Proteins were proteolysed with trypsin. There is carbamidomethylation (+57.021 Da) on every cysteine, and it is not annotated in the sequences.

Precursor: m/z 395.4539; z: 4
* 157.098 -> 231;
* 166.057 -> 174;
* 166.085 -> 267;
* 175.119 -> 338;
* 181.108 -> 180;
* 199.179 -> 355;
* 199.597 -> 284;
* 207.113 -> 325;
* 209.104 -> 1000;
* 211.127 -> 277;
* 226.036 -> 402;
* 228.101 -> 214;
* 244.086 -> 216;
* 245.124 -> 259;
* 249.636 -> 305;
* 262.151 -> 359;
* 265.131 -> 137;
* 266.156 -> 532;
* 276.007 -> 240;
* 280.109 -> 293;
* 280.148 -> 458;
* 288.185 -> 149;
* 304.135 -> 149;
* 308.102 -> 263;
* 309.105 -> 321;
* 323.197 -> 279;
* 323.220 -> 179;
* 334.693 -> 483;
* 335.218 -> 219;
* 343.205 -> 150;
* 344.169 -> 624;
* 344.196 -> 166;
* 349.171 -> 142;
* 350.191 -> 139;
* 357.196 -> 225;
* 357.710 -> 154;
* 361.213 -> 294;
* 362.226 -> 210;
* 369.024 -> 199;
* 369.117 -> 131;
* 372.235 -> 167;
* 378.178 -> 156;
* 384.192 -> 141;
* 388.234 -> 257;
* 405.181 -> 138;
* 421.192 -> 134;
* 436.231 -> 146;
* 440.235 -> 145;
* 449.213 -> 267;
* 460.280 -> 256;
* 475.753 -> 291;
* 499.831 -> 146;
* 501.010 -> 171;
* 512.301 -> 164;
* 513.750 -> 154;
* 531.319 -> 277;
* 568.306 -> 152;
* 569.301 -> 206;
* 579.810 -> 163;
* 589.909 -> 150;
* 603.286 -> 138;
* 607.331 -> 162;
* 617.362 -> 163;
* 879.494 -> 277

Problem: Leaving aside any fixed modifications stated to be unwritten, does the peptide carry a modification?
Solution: No modification to report.

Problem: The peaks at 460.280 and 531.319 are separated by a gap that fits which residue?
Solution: Observed 71.039, residue mass 71.037, matched to alanine (A).

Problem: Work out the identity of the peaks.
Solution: 175.119: y1+; 262.151: y2+; 361.213: y3+; 181.108: y3++; 460.280: y4+; 531.319: y5+; 334.693: y6++; 879.494: y8+; 440.235: y8++; 475.753: y9++; 579.810: y11++; 308.102: b2+; 421.192: b3+; 245.124: y2-NH3+; 343.205: y3-H2O+; 344.196: y3-NH3+; 280.109: a2+

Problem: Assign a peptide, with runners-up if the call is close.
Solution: CFLAHAPNHAVVSR, probability 99%

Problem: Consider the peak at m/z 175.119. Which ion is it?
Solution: m/z 175.119 corresponds to y1+, i.e. the last residue (R), charge 1+.